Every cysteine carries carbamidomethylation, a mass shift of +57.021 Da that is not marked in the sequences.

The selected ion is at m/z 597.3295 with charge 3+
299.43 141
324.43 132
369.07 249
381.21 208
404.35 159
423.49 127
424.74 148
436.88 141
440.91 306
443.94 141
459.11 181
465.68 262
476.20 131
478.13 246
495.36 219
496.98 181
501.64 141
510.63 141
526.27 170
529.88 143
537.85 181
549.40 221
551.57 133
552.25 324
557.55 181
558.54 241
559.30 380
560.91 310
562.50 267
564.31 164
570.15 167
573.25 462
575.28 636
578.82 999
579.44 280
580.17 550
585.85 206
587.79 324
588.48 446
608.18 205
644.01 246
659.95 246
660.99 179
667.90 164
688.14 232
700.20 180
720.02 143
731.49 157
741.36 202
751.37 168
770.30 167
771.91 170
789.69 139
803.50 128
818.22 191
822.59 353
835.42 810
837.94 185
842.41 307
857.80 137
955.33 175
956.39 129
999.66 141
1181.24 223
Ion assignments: {"y4": 476.20, "b9^2+": 478.13, "b10^2+": 552.25, "y5": 575.28, "b11^2+": 608.18, "y14^2+": 803.50, "b15^2+": 822.59, "y7": 835.42, "b8": 842.41, "b9": 955.33, "b9 isotope": 956.39}
Peptide matches:
1) LAKLDADDIFLVNSQK (high)
Calculated mass: 1788.9622 Da | Error: +2.5 ppm | Share of listed intensity explained: 22% | Bonds covered: 7 of 15 | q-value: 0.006 | From protein: Iron chelatin ABC transporter, substrate binding protein (fhuD, F9USL7) | Protein's organism: Lactiplantibacillus plantarum | Residues the ladder does not order: L1-A2, K3-D8, N13-Q15

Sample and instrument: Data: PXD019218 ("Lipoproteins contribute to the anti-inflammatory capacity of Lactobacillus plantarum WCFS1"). Species of origin: Lactiplantibacillus plantarum WCFS1. Conditions of this sample: strain: WCFS1; material: culture supernatant proteins; medium: chemically defined medium; extract: TCA precipitation, SDS-PAGE gel slices; genotype: lgt deletion mutant; fraction: gel slice 1. The protease here was trypsin. Acquired on LTQ Orbitrap with CID. The fragment scans are low resolution (about ±0.5 m/z).